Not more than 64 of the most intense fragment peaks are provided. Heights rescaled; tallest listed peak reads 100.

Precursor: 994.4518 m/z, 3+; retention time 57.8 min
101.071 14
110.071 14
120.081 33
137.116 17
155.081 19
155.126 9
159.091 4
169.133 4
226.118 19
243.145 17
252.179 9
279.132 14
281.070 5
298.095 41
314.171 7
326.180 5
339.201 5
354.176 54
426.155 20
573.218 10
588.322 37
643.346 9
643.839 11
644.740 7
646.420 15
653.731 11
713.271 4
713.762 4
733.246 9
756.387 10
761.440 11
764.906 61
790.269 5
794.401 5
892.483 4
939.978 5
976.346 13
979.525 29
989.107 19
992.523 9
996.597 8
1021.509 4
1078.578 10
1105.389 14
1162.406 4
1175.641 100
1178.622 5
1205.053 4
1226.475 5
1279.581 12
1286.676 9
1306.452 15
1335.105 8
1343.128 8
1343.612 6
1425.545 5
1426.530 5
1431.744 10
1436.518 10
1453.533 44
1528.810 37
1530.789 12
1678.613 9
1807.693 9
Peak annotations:
1205.05  y22^2+
298.10  b2
426.16  b3
573.22  b4
733.25  b5
790.27  b6
976.35  b7
1105.39  b8
1162.41  b9
1306.45  b11
653.73  b11^2+
1453.53  b12
1678.61  b15
756.39  y14-NH3^2+
644.74  b11-H2O^2+
1436.52  b12-NH3
226.12  int. PGA
354.18  int. PGAQ
101.07  Q immonium
110.07  H immonium
120.08  F immonium
159.09  W immonium
Peptide matches:
- C(+57.02)HQFC(+57.02)GWEGSGFPGAQPVSM(+15.99)DKQNIK	90%
Modifications: carbamidomethylation on C1, carbamidomethylation on C5 and oxidation on M20; Share of listed intensity explained: 38%; Bonds covered: 11 of 25; Protein's organism: Homo sapiens; Stretches of unproven order: C1-H2, S10-G11, P13-A15, Q16-K26

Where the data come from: The sample was prepared from Homo sapiens. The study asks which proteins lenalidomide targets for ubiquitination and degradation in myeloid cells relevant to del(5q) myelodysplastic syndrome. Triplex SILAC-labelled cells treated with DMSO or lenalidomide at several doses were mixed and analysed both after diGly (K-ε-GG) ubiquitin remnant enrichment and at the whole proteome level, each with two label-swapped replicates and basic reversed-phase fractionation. Sample details: extract: whole proteome; method: triplex SILAC (light/medium/heavy), basic reversed-phase fractionation, Q Exactive; silac mix: light lenalidomide 1 uM, medium lenalidomide 10 uM, heavy DMSO; fraction: 12. The peptides come from proteins digested with trypsin. Fragmented by HCD.